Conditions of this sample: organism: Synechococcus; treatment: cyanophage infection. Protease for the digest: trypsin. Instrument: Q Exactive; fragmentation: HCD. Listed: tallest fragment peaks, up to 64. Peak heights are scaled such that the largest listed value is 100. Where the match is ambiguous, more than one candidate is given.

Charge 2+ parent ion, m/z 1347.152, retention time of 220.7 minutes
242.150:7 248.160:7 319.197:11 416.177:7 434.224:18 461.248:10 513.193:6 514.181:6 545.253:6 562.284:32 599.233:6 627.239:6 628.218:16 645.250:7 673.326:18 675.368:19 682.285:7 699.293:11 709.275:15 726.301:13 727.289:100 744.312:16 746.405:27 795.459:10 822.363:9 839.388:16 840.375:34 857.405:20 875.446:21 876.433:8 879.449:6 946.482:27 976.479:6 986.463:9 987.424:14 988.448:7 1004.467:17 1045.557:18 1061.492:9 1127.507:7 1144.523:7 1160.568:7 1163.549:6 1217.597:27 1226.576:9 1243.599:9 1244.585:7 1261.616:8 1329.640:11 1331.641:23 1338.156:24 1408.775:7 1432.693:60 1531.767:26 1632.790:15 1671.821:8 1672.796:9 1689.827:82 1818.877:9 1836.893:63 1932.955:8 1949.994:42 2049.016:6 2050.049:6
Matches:
- QTGEDNVLFGTVTNGDVAEAIQDATK (0.99)
Mods: none
Elemental formula: C113H181N31O45
Monoisotopic mass: 2692.2828 Da
Cleavages seen: 20 of 25
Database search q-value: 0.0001
Measured neutral mass: 2692.289 Da
Explained peaks: 242.150 int(IQ); 248.160 y2; 319.197 y3; 416.177 b4; 434.224 y4; 513.193 b5-H2O; 514.181 b5-NH3; 545.253 y5-NH3; 562.284 y5; 627.239 b6-H2O; 628.218 b6-NH3; 645.250 b6; 675.368 y6; 726.301 b7-H2O; 727.289 b7-NH3; 744.312 b7; 746.405 y7; 839.388 b8-H2O; 840.375 b8-NH3; 857.405 b8; 875.446 y8; 946.482 y9; 986.463 b9-H2O; 1004.467 b9; 1045.557 y10; 1061.492 b10; 1144.523 b11-H2O; 1160.568 y11; 1217.597 y12; 1243.599 b12-H2O; 1244.585 b12-NH3; 1261.616 b12; 1331.641 y13; 1338.156 p-H2O++; 1432.693 y14; 1531.767 y15; 1632.790 y16; 1671.821 y17-H2O; 1672.796 y17-NH3; 1689.827 y17; 1836.893 y18; 1932.955 y19-NH3; 1949.994 y19